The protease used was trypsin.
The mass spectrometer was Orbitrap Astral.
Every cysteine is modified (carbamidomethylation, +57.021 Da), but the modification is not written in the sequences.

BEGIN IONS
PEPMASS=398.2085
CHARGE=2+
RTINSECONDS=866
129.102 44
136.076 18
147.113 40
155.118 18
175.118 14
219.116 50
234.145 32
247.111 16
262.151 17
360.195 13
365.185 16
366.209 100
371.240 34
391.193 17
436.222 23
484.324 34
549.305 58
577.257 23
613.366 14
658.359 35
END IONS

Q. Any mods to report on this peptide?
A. Yes, modified as follows: oxidation on M1.

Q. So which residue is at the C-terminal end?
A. Lysine [K].

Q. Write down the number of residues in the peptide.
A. Number of residues: 7.

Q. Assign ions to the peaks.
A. 366.209: precursor-CH4SO++, 549.305: y5, 219.116: a2, 129.102: y1-H2O, 147.113: y1, 234.145: y2, 436.222: y4, 247.111: b2, 365.185: y3, 360.195: b3

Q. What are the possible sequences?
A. M[Oxidation]VIAMSK (confidence 99%)

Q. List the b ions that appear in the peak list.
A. b2 and b3.

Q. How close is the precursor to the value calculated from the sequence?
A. That is an error of -0.7 ppm, since the calculated m/z is 398.2088.

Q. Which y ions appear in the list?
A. y1, y2, y3, y4 and y5.